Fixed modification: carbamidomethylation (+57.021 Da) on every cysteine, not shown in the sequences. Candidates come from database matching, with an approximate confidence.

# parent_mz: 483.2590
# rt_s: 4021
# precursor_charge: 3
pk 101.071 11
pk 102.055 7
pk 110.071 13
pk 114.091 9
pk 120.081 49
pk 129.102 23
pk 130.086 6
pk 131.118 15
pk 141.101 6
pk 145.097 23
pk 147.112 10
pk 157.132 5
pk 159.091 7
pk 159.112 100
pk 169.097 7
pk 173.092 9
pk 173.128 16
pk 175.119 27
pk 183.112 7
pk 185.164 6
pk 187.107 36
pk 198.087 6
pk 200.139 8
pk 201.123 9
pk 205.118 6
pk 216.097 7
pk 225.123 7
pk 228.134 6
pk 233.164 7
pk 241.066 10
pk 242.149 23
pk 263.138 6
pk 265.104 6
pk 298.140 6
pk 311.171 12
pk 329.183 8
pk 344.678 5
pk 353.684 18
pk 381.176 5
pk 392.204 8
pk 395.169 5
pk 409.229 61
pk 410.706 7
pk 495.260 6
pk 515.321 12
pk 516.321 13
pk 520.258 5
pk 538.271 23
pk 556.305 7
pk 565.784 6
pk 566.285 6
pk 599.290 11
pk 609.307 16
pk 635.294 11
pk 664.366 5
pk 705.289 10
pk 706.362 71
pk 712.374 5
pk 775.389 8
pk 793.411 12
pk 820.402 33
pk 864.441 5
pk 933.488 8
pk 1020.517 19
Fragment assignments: {"y_1+": 175.12, "y_3+": 409.23, "y_3++": 205.12, "y_4+": 538.27, "y_5+": 609.31, "y_6+": 706.36, "y_6++": 353.68, "y_7+": 820.40, "y_7++": 410.71, "y_8+": 933.49, "y_9+": 1020.52, "b_2+": 187.11, "y_3-NH3+": 392.20, "y_4-H2O+": 520.26, "y_6-H2O++": 344.68, "y_10-H2O++": 565.78, "b_2-H2O+": 169.10, "a_2+": 159.11, "int SI-CO": 173.13, "int SI-H2O": 183.11, "int QS-H2O": 198.09, "int IN-CO": 200.14, "int SI": 201.12, "int QS": 216.10, "int IN": 228.13, "int LQ": 242.15, "int PAE": 298.14, "int LQS-H2O": 311.17, "int LQS": 329.18, "imm(Q)": 101.07, "imm(E)": 102.06, "imm(H)": 110.07, "y_10-H2O++ 13C": 566.29}
Proposed sequence: SVLQSINPAEPHR, 99%
Mods: none; Calculated monoisotopic mass: 1446.7579 Da; Precursor mass error: -1.9 ppm; Explained intensity: 65%; Cleavages seen: 9 of 12; Protein's organism: Mus musculus

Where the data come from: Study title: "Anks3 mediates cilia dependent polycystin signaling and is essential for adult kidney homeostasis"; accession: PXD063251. Species sampled: Mus musculus. Sample details: strain: Pkd1 flox/flox; Pax8rtTA; TetOCre; material: primary kidney cell culture; extract: anti-Anks3 immunoprecipitate, 75 kDa gel band. Cleavage enzyme: trypsin. Instrument of acquisition: Q Exactive Plus.